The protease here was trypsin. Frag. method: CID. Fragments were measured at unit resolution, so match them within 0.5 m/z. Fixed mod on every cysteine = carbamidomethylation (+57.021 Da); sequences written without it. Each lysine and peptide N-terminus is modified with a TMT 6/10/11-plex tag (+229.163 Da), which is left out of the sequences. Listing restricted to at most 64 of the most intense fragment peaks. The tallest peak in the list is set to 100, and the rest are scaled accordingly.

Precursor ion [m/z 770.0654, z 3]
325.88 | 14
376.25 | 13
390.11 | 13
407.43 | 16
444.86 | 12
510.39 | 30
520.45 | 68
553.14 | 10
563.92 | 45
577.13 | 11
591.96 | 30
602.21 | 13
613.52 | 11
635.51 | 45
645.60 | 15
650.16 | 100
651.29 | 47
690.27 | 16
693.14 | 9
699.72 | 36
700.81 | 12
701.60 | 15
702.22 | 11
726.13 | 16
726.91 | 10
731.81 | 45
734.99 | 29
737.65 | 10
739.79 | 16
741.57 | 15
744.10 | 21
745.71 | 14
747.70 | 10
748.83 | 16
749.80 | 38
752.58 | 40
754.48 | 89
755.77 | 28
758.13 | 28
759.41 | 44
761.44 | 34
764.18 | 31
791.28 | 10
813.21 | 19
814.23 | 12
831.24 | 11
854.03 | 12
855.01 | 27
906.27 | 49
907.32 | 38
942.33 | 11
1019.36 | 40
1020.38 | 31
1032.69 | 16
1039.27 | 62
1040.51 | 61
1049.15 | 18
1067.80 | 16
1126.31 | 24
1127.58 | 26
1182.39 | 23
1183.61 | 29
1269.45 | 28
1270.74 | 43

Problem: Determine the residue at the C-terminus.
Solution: That is arginine (R).

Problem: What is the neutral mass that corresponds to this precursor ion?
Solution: M = (m/z − 1.00728) × 3 = 2307.174 Da.

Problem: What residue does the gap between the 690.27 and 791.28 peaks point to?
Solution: The gap equals 101.01 and corresponds to threonine (T), which has a residue mass of 101.05.

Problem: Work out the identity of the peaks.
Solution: 553.14: y5, 650.16: y6 +P, 813.21: y7 +Y, 942.33: y8 +E, 1039.27: y9 +P, 520.45: y9++, 1126.31: y10 +S, 563.92: y10++, 376.25: y10+++, 645.60: y11++ +Y, 701.60: y12++ +L, 759.41: y13++ +D, 577.13: b3 +SLF, 690.27: b4 +L, 791.28: b5 +T, 906.27: b6 +D, 1019.36: b7 +L, 1182.39: b8 +Y, 1269.45: b9 +S, 635.51: b9++, 1067.80: b17++, 764.18: precursor-H2O+++, 651.29: y6 M+1, 814.23: y7 M+1, 1020.38: b7 M+1

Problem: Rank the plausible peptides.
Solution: SLFLTDLYSPEYPGPSHR
Chance of being right: 99%
Competing matches: none in contention

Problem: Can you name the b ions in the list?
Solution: b3, b4, b5, b6, b7, b8, b9 and b17.

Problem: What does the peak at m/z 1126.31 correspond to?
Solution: At m/z 1126.31 the ion is y10, which denotes the last 10 residues (SPEYPGPSHR), charge 1+.